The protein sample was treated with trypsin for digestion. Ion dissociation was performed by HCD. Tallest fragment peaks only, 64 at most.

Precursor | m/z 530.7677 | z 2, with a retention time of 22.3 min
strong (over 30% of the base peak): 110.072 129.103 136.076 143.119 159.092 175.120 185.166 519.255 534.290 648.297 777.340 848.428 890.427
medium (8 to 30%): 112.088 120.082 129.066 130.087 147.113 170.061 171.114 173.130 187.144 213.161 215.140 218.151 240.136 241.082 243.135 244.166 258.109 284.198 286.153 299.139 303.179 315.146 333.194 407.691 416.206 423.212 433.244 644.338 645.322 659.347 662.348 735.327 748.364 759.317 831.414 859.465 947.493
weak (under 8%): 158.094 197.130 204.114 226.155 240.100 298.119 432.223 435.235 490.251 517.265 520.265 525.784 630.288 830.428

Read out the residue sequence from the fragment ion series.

Precursor at m/z 530.7677 and 2+, hence neutral mass 1059.521 Da.

From a start of water plus a proton (19.018), the y ions read from the C-terminal end:
y1 175.120: +156.102 = R
y? 303.179: +128.059 = a mass that would fit Q, or A + G
y? 432.223: +129.044 = E
y? 519.255: +87.032 = S
y? 648.297: +129.042 = E
y? 777.340: +129.043 = E
y? 890.427: +113.087 = L/I
Subtract the last y ion from the whole peptide (MH+): 170.10 = a mass that would fit A + V, or G + L/I

The b ions, taken from the N-terminus, build up from a proton (1.007):
b2 171.114: +170.107 = a mass that would fit A + V, or G + L/I
b3 284.198: +113.084 = L/I

Reading, N- to C-terminus: [gap 170.107]LEESE[gap 128.059]R (unresolved stretches are given as masses). I and L are not distinguished.

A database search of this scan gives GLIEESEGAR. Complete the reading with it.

GL accounts for the 170.107 gap (calc. 170.106).
GA accounts for the 128.059 gap (calc. 128.059).
Whole peptide: calculated 1059.520 Da, measured 1059.521.

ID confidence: confident
Peak annotations: 175.120 is y1 +R, 303.179 is y3 +GA, 432.223 is y4 +E, 519.255 is y5 +S, 648.297 is y6 +E, 777.340 is y7 +E, 890.427 is y8 +I, 171.114 is b2 +GL, 284.198 is b3 +I, 158.094 is y1-NH3, 286.153 is y3-NH3, 630.288 is y6-H2O, 143.119 is a2, 240.100 is EGA-H2O internal, 258.109 is EGA internal, 112.088 is imm R-NH3